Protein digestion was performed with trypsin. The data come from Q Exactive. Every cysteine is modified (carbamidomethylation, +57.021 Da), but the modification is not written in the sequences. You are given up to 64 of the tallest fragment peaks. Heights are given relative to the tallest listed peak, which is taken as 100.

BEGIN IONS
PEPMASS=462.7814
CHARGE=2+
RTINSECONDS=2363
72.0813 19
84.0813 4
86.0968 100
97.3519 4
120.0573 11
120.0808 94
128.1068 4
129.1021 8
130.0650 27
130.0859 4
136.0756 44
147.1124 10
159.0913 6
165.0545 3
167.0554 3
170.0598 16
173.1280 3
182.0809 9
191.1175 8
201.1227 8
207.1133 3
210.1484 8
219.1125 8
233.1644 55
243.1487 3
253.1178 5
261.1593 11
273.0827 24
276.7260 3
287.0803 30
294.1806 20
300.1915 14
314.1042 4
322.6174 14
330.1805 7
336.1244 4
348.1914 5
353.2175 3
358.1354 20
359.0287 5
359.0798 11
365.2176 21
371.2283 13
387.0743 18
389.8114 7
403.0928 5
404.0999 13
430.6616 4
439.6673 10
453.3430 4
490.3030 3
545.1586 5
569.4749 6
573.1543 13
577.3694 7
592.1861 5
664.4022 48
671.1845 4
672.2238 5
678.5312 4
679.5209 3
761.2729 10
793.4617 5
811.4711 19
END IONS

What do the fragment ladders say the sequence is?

With a charge of 2+, the precursor at m/z 462.7814 amounts to 923.548 Da as a neutral molecule.

y ladder as read from the C-terminus, with water plus a proton (19.018) as the base:
y1 147.1124: +128.0946 = K
y2 294.1806: +147.0682 = F
y3 365.2176: +71.0370 = A
y5 577.3694: +212.1518 = a mass that would fit L/I + V
y6 664.4022: +87.0328 = S
y7 811.4711: +147.0689 = F
Final y -> MH+: 113.08 = L/I

Beginning at a proton (1.007), read the b ions from the N-terminus:
b2 261.1593: +260.1520 = a mass that would fit F + L/I
b3 348.1914: +87.0321 = S

Combined: LFS<gap 212.1518>AFK. These steps give only the mass of each gap. Leu and Ile weigh the same, so both are written L.

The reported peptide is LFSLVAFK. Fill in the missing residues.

- LV: calculated 212.152, observed 212.1518
The whole peptide comes to 923.548 Da, against 923.548 measured.

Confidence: high
Peaks accounted for: 72.0813 (imm(V)) | 84.0813 (imm(K-NH3)) | 86.0968 (imm(L/I)) | 120.0808 (imm(F)) | 129.1021 (y1-H2O) | 130.0859 (y1-NH3) | 147.1124 (y1) | 173.1280 (SL-CO internal) | 191.1175 (AF-CO internal) | 201.1227 (SL internal) | 219.1125 (AF internal) | 233.1644 (a2) | 243.1487 (b2-H2O) | 261.1593 (b2) | 294.1806 (y2) | 300.1915 (SLV internal) | 330.1805 (b3-H2O) | 348.1914 (b3) | 365.2176 (y3) | 371.2283 (SLVA internal) | 577.3694 (y5) | 664.4022 (y6) | 793.4617 (y7-H2O) | 811.4711 (y7)